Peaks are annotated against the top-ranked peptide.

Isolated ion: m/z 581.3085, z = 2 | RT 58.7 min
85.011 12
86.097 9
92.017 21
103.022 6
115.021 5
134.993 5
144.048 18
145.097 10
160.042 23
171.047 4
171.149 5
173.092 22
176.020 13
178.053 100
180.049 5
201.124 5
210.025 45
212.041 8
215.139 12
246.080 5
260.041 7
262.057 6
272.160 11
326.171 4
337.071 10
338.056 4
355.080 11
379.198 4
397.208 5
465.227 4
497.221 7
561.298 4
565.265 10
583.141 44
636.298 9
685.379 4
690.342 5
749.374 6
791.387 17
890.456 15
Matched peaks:
b2: 173.092
y7: 791.387
y8: 890.456
b3: 272.160
a2: 145.097
y6: 690.342
y5: 561.298
Match: TAVVTEEVTGR
Confidence: firm
Calculated mass: 1160.6037 Da
Explained intensity: 16%

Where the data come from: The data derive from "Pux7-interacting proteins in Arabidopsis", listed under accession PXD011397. Organism: Arabidopsis thaliana. Conditions of this sample: material: seedlings; medium: liquid GM medium; extract: GFP-Trap pull-down eluate. The proteins had been digested by trypsin. These are HCD spectra acquired on Q Exactive.